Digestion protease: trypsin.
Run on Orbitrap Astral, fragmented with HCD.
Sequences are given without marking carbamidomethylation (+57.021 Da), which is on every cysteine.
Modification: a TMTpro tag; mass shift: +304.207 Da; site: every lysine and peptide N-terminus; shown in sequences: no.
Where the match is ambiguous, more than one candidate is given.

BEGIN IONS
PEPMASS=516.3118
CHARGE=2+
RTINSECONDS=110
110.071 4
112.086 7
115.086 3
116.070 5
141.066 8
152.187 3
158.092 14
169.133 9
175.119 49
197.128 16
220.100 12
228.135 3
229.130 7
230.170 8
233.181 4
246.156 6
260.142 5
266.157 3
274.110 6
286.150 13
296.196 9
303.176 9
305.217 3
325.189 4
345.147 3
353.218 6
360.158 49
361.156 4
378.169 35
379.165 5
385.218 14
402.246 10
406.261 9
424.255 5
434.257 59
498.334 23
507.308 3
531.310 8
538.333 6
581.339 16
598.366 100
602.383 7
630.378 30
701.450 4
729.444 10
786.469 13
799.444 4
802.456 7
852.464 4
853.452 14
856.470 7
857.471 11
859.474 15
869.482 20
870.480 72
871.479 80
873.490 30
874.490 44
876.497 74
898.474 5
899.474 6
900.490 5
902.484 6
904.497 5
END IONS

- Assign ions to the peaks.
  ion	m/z
Imm-R-NH3	112.086
y1-NH3	158.092
y1	175.119
int(VGA)	228.135
y2-NH3	229.130
y2	246.156
y3-NH3	286.150
int(PVV)	296.196
y3	303.176
whole tag	305.217
int(PVVG)	353.218
y4-NH3	385.218
y4	402.246
a1	406.261
int(PVVGA)	424.255
b1	434.257
parent-H2O 2+	507.308
b2	531.310
y6-NH3	581.339
y6	598.366
a3	602.383
b3	630.378
a4	701.450
b4	729.444
b5	786.469

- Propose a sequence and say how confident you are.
  EPVVGAR
Chance of being right: 0.99